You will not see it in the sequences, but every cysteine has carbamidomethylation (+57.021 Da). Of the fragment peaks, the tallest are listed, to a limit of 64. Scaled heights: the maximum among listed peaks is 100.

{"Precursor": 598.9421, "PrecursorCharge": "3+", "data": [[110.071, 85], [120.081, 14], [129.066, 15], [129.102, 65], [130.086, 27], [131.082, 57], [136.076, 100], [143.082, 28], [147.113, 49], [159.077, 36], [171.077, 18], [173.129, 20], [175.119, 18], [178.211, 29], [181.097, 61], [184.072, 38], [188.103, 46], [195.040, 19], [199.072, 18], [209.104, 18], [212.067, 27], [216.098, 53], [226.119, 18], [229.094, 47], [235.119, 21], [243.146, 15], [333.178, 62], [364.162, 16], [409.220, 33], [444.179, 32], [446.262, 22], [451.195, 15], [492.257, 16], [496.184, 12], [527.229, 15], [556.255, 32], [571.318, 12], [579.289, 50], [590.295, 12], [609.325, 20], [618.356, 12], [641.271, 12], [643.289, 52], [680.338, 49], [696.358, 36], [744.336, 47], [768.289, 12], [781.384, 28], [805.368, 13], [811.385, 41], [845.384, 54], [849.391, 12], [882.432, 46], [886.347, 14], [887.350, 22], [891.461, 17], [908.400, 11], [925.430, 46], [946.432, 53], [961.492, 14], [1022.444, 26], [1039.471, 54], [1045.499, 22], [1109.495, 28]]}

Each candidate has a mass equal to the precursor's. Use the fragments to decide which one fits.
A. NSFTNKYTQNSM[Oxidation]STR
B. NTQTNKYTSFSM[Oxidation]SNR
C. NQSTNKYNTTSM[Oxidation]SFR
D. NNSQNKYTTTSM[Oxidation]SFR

Option D, NNSQNKYTTTSM[Oxidation]SFR. Ion matches (b and y): 2 for A, 2 for B, 6 for C and 10 for D.

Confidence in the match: confident
Marked peaks:
120.081 → F immonium
136.076 → Y immonium
175.119 → y1
212.067 → b2-NH3
229.094 → b2
364.162 → y6-NH3++
409.220 → y3
444.179 → NSQN internal
492.257 → y4-CH4SO
556.255 → y4
579.289 → y5-CH4SO
643.289 → y5
680.338 → y6-CH4SO
744.336 → y6
781.384 → y7-CH4SO
845.384 → y7
849.391 → b7
882.432 → y8-CH4SO
946.432 → y8
1045.499 → y9-CH4SO
1109.495 → y9